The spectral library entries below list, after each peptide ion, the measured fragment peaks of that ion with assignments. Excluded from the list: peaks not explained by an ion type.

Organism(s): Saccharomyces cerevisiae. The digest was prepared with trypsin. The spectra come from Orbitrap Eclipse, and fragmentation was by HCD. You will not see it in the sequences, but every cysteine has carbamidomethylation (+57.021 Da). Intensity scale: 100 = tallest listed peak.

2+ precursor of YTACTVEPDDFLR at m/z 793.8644
136.076 21 Y immonium
175.120 22 y1
201.124 10 int TV
232.076 10 int AC
237.124 21 a2
247.108 38 b2-H2O
265.119 19 b2
318.146 25 b3-H2O
333.124 9 int TAC
435.273 19 y3
550.300 19 y4
762.380 100 y6
873.412 11 y7-H2O
891.422 64 y7
990.490 57 y8
1091.539 60 y9
1251.571 38 y10
1322.608 32 y11
Conf.: 99%

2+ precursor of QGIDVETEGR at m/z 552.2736
168.077 18 b2-H2O
175.119 19 y1
186.087 16 b2
232.141 21 y2
282.146 14 b3-NH3
299.172 15 b3
361.184 8 y3
396.188 17 b4-H2O
397.172 41 b4-NH3
462.231 36 y4
543.266 100 prec-H2O^2+
573.264 13 y5-H2O
591.274 78 y5
690.343 47 y6
805.370 76 y7
918.454 22 y8
975.475 20 y9
Conf.: 99%

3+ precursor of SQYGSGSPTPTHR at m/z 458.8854
136.076 32 Y immonium
145.061 7 int GS
157.097 9 int SP-CO
171.113 14 int PT-CO
175.119 47 y1
185.092 8 int SP
199.072 6 b2-NH3
199.108 11 int PT
216.099 42 b2
221.093 8 int YG
255.644 12 y4^2+
312.179 7 y2
354.694 10 y6^2+
413.227 12 y3
493.253 7 y4-NH3
510.279 100 y4
611.327 16 y5
690.370 12 y6-H2O
708.379 61 y6
852.432 10 y8
996.485 12 y10
Conf.: 99%

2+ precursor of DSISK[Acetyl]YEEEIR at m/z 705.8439
126.091 100 K(ac)-NH3 immonium
136.076 9 Y immonium
175.119 24 y1
288.204 11 y2
298.141 19 b3-H2O
546.290 15 y4
675.332 27 y5
838.396 87 y6
1008.502 29 y7
1009.502 34 y7 isotope
1095.534 95 y8
Conf.: 99%